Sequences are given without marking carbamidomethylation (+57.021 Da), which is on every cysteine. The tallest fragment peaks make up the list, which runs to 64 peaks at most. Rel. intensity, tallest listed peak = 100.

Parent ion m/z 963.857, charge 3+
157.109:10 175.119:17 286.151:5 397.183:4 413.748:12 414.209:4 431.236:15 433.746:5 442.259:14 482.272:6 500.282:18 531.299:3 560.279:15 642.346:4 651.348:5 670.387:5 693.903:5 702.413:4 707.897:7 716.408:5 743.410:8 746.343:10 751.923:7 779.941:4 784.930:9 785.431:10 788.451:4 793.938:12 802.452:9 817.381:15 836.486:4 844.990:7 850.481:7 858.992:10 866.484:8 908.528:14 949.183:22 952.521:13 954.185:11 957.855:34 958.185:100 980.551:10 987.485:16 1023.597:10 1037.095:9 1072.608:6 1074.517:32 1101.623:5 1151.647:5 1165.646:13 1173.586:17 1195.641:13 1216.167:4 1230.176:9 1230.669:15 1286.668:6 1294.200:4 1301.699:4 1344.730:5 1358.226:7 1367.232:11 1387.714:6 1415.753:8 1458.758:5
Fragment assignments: y1+ +R = 175.12; y3+ +QQ = 431.24; y4+ +E = 560.28; y6+ +GE = 746.34; y7+ +A = 817.38; y9+ +GI = 987.49; y10+ +S = 1074.52; y11+ +V = 1173.59; y12+ +L = 1286.67; y13+ +T = 1387.71; y14+ +A = 1458.76; y24++ = 1195.64; y27++ +TIE = 1367.23; b4+ = 500.28; b6+ +GL = 670.39; b7++ +R = 413.75; b8++ +G = 442.26; b14++ = 716.41; b15++ +A = 751.92; b16++ +T = 802.45; b17++ +L = 858.99; b18++ +V = 908.53; b21++ +SGI = 1037.10; b22++ +A = 1072.61; b24++ +GE = 1165.65; b25++ +E = 1230.18; b26++ +Q = 1294.20; b27++ +Q = 1358.23; y1-H2O+ = 157.11; y2-NH3+ = 286.15; y3-NH3+ = 414.21; b4-H2O+ = 482.27; b8-NH3+ = 866.48; b8-NH3++ = 433.75; b13-NH3+ = 1301.70; b13-NH3++ = 651.35; b14-NH3++ = 707.90; b15-NH3++ = 743.41; b16-NH3++ = 793.94; b17-NH3++ = 850.48; precursor-H2O+++ = 957.86; precursor-NH3+++ = 958.19; b25++ 13C = 1230.67
Possible identities:
- RTIEGLRGPPPSGIATLVSGIAGEEQQR	99%
Modified residues: none | Monoisotopic mass: 2888.5468 Da | Matched intensity: 79% | Bond coverage: 17 of 27 | Source protein: Dynactin subunit 1 (DCTN1, Q14203) | Position in protein: 1043-1070 | Organism: Homo sapiens | Precursor neutral mass: 2888.549 Da | Order not fixed by the main ion series: T2-E4, G5-L6, P9-I14, G20-I21, G23-E24

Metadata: Source species: Homo sapiens. Conditions of this sample: run type: fraction series; material: purified dynactin complex from brain; treatment: BS3 crosslinking; dose: 1.5 mM BS3; time: 2 hours crosslinking at 4 °C; extract: peptide size exclusion crosslink enrichment; fraction: SEC fraction 10. The proteins had been digested by trypsin. Spectra from Orbitrap Fusion Lumos.